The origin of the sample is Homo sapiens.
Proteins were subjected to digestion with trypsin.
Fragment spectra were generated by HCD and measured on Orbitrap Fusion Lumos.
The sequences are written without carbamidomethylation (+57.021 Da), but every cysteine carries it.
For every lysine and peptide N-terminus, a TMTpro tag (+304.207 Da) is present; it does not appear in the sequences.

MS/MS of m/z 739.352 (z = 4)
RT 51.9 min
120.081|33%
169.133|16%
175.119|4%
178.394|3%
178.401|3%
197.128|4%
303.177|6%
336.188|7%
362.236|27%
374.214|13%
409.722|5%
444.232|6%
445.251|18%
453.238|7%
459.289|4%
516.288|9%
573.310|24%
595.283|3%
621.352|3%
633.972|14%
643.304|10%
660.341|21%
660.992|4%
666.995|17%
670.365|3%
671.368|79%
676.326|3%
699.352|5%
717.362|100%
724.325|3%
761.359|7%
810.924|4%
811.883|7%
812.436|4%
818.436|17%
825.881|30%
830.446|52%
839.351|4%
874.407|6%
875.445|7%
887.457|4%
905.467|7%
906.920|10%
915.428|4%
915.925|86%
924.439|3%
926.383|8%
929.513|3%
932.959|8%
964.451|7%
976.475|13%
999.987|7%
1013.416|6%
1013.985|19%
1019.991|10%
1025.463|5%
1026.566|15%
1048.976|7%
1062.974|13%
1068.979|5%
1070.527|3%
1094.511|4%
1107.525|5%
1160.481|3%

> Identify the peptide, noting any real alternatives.
GPPDFSSDEEREPT[Phospho]PVLGSGAAAAGR - high

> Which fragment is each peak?
175.119 = y1, 303.177 = y3, 374.214 = y4, 445.251 = y5, 516.288 = y6, 573.310 = y7, 660.341 = y8, 717.362 = y9, 830.446 = y10, 929.513 = y11, 1026.566 = y12, 924.439 = y18(2+), 1025.463 = y20(2+), 1068.979 = y21(2+), 362.236 = b1, 459.289 = b2, 671.368 = b4, 818.436 = b5, 905.467 = b6, 1107.525 = b8, 761.359 = b11(2+), 825.881 = b12(2+), 874.407 = b13(2+), 1062.974 = b16(2+), 699.352 = y9-H2O, 812.436 = y10-H2O, 595.283 = y13-H2O(2+), 810.924 = y17-H3PO4(2+), 875.445 = y18-H3PO4(2+), 915.428 = y18-H2O(2+), 932.959 = y19-H3PO4(2+), 976.475 = y20-H3PO4(2+), 1019.991 = y21-H3PO4(2+), 887.457 = b6-H2O, 915.925 = b14-H3PO4(2+), 964.451 = b15-H3PO4(2+), 1013.985 = b16-H3PO4(2+), 1070.527 = b17-H3PO4(2+), 169.133 = PV-CO internal, 197.128 = PV internal, 120.081 = Imm-F

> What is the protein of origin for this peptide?
Lamina-associated polypeptide 2, isoform alpha (TMPO, P42166), residues 61 to 86.

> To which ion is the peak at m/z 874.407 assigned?
The peak at m/z 874.407 is the ion b13(2+), which here means the first 13 residues (GPPDFSSDEEREP), charge 2+.

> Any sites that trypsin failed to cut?
The peptide has 1, after R11.